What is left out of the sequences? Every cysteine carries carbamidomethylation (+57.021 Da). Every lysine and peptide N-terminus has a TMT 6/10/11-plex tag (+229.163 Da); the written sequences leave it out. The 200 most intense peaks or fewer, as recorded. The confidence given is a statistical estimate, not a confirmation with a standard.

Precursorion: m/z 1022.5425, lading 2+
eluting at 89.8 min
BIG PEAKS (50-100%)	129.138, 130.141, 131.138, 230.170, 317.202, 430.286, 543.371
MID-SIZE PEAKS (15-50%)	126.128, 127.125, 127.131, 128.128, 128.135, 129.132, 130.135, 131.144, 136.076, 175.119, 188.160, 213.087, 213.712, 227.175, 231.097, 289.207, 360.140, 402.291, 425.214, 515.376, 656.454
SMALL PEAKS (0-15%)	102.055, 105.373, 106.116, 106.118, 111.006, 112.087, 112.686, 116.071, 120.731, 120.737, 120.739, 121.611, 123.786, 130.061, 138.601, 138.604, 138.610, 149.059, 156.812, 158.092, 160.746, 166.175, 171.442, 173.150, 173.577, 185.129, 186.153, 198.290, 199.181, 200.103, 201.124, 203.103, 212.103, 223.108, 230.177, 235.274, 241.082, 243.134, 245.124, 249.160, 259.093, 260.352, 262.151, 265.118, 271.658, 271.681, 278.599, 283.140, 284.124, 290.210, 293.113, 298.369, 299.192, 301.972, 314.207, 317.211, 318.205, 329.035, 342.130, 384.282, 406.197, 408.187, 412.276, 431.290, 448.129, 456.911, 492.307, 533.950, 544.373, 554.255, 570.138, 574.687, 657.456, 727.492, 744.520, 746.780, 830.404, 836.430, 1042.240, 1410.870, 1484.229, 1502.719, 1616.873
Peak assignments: 175.119: y1 +R, 262.151: y2 +S, 425.214: y3 +Y, 554.255: y4 +E, 830.404: y6 +YI, 317.202: b1 +S, 430.286: b2 +L, 543.371: b3 +L, 656.454: b4 +L, 727.492: b5 +A, 158.092: y1-NH3, 245.124: y2-NH3, 408.187: y3-NH3, 412.276: b2-H2O, 289.207: a1, 402.291: a2, 515.376: a3, 185.129: int. LA, 199.181: int. LL-CO, 200.103: int. AQ, 203.103: int. TE-CO, 213.087: int. TE-H2O, 227.175: int. LL, 231.097: int. TE, 241.082: int. EE-H2O, 243.134: int. IE, 259.093: int. EE, 265.118: int. EY-CO, 293.113: int. EY, 342.130: int. TEE-H2O, 360.140: int. TEE, 406.197: int. EYI, 102.055: immonium E, 112.087: immonium R-NH3, 136.076: immonium Y, 230.170: whole tag, 126.128: tag reporter, 127.125: tag reporter, 127.131: tag reporter, 128.128: tag reporter, 128.135: tag reporter, 129.132: tag reporter, 129.138: tag reporter, 130.135: tag reporter, 130.141: tag reporter, 131.138: tag reporter, 131.144: tag reporter, 290.210: a1 iso1, 318.205: b1 iso1, 431.290: b2 iso1, 544.373: b3 iso1, 657.456: b4 iso1
ID: SLLLAQTEEYIEYSR
Certainty: very high
Mods: only the fixed ones | Chemical formula: C89[13C]4H147N20[15N]O30 | Calculated monoisotopic mass: 2043.0727 Da | Share of listed intensity explained: 76% | Backbone bonds with an ion: 10 of 14 | Protein's organism: Drosophila melanogaster | Neutral mass: 2043.070 Da

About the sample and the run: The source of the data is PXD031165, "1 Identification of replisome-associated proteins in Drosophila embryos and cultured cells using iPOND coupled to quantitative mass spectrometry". In terms of species, the sample is from Drosophila melanogaster. Sample conditions: material: whole embryos; time: 3-5 h after egg laying (post-MZT); extract: iPOND streptavidin pull-down of EdU-labelled nascent chromatin; multiplexed conditions: EdU pulse and thymidine chase replicates. Enzyme used for proteolysis: trypsin. Fragmentation type: HCD.